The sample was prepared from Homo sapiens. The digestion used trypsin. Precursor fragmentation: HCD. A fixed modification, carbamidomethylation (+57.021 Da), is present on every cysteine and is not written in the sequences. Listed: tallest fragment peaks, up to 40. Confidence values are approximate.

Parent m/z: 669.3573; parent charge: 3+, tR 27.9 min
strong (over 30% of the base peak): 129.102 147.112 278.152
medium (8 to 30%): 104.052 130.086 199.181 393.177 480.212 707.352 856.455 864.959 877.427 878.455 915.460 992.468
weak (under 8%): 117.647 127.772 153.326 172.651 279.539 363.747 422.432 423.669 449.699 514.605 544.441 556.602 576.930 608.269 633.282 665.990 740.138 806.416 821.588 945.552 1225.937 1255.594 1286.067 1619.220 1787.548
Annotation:
y_2	278.152
y_1	147.112
y_1-H2O	129.102
y_1-NH3	130.086
y_9	992.468
M immonium	104.052
b_15^2+	864.959
y_3	393.177
y_4	480.212
b_15-NH3^2+	856.455
y_5	608.269
Candidate sequences:
1. RLIGRRFDDAVVQSDMK (prob. 99%)
Modified residues: none
Molecular formula: C85H144N28O26S
Calculated monoisotopic mass: 2005.0527 Da
Bonds covered: 6 of 16
Protein match: Heat shock cognate 71 kDa protein (HSPA8, P11142)
Position in protein: 72-88
Species: Homo sapiens
Neutral mass: 2005.050 Da
Residues whose order the peaks leave open: R1-D8, D9-V12